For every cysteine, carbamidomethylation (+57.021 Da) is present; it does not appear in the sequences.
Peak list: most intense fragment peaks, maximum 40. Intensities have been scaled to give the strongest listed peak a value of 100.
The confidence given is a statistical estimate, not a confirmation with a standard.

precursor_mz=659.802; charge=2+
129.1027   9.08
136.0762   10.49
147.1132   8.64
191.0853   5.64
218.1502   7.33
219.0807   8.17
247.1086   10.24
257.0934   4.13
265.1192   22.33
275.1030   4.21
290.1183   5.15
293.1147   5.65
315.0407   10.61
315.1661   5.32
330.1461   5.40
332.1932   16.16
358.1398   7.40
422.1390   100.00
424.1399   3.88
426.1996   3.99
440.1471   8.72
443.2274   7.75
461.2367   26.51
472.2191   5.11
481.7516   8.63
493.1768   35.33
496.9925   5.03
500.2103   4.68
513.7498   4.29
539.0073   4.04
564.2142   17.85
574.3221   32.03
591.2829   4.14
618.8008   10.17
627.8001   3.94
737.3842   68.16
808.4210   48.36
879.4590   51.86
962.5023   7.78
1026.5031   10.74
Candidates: {"EYM(+15.99)AAYIENAK": 0.99}
Chemical formula: C58H87N13O20S
Matched intensity: 87%
Source protein: COP9 signalosome complex subunit 5 (COPS5, Q92905)
Residues: 115-125
Species: Homo sapiens
Neutral mass: 1317.589 Da
Residues the ladder does not order: E1-Y2
Fragment matches: 129.1027: y1-H2O+, 136.0762: imm(Y), 147.1132: y1+, 191.0853: internal M(+15.99)A-CO, 218.1502: y2+, 219.0807: internal M(+15.99)A, 265.1192: a2+, 275.1030: b2-H2O+, 290.1183: internal M(+15.99)AA, 293.1147: b2+, 315.1661: y3-NH3+, 332.1932: y3+, 422.1390: b3-H2O+, 440.1471: b3+, 443.2274: y4-H2O+, 461.2367: y4+, 481.7516: y9-CH4SO++, 493.1768: b4-H2O+, 513.7498: y9++, 564.2142: b5-H2O+, 574.3221: y5+, 737.3842: y6+, 808.4210: y7+, 879.4590: y8+, 962.5023: y9-CH4SO+, 1026.5031: y9+

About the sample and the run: The analysed material came from Homo sapiens. Fragmentation mode: HCD.